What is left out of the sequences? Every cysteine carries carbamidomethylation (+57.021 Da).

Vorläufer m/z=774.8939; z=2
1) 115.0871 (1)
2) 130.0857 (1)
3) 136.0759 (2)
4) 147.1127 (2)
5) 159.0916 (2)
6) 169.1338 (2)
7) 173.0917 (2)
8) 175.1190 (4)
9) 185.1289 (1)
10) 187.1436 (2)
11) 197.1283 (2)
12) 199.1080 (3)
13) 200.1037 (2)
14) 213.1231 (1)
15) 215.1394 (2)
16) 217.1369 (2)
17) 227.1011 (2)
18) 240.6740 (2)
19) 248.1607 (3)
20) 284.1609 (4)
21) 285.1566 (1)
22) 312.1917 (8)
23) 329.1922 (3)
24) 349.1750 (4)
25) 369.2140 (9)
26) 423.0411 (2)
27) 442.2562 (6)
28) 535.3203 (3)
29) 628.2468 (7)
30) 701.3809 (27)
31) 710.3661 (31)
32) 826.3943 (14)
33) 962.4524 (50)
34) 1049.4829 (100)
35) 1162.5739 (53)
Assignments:
y1 +R 175.1190
y3 +GP 329.1922
y6 +FAY 710.3661
y8 +HD 962.4524
y9 +S 1049.4829
y10 +I 1162.5739
b2 +AT 173.0917
b4-H2O 369.2140
internal TL-CO 187.1436
internal TL-H2O 197.1283
internal TL 215.1394
imm Y 136.0759
Match: ATLTISHDFAYGPR - secure
PTMs: none | Chemical formula: C70H105N19O21 | Precursor error: +0.0 ppm | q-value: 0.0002 | Residues whose order the peaks leave open: A1-T2, L3-T4, H7-D8, F9-Y11, G12-P13

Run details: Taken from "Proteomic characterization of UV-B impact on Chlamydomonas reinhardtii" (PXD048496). Sample: Chlamydomonas reinhardtii. Sample conditions: material: cells, membrane-enriched pellet; treatment: UV-B; time: 16 h; medium: High Salt Medium. Digested with trypsin. Instrument used: Q Exactive HF.